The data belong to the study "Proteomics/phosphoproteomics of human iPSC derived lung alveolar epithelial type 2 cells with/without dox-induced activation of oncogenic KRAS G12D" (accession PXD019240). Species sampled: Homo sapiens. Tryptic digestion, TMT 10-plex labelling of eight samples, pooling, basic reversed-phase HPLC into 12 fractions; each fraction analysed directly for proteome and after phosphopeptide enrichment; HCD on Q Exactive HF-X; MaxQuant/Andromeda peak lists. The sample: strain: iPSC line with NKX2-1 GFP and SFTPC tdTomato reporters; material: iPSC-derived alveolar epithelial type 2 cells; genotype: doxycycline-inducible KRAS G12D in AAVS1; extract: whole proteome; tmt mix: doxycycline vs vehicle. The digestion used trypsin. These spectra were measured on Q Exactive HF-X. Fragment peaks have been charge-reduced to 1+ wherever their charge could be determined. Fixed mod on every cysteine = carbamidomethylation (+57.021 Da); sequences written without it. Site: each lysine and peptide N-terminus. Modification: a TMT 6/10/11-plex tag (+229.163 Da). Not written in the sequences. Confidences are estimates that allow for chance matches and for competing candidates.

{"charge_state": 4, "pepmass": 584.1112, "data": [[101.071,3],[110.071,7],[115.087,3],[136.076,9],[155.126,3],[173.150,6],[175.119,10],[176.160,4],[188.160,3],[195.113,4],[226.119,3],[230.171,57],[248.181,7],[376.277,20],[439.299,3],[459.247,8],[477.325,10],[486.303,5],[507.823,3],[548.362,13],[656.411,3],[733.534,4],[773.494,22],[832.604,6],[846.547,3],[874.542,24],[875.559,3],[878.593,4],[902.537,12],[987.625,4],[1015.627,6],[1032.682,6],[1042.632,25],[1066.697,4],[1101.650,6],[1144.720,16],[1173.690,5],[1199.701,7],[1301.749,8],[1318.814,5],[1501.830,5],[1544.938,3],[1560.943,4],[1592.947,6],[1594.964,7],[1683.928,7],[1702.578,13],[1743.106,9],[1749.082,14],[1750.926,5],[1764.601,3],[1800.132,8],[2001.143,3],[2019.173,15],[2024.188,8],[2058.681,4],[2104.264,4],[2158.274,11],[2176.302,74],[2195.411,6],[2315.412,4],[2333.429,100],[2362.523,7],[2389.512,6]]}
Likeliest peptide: AKDELSAQAEVKK
Confidence: 99%
Formula: C92[13C]16H185N21[15N]4O30
Error: +0.8 ppm
Bond coverage: 8 of 12
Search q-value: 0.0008
Taxon: Homo sapiens
Neutral mass: 2332.416 Da
Explained peaks: precursor at 2333.429; cleaved tag at 230.171; a4 at 874.542; b3 at 773.494; y1 at 376.277; b4 at 902.537; b8 at 1301.749; b5 at 1015.627; y3 at 832.604; y5 at 1032.682; b10 at 1501.830; b7 at 1173.690; y8 at 1318.814; y10 at 1560.943; y2 at 733.534; a5 at 987.625; imm. Q at 101.071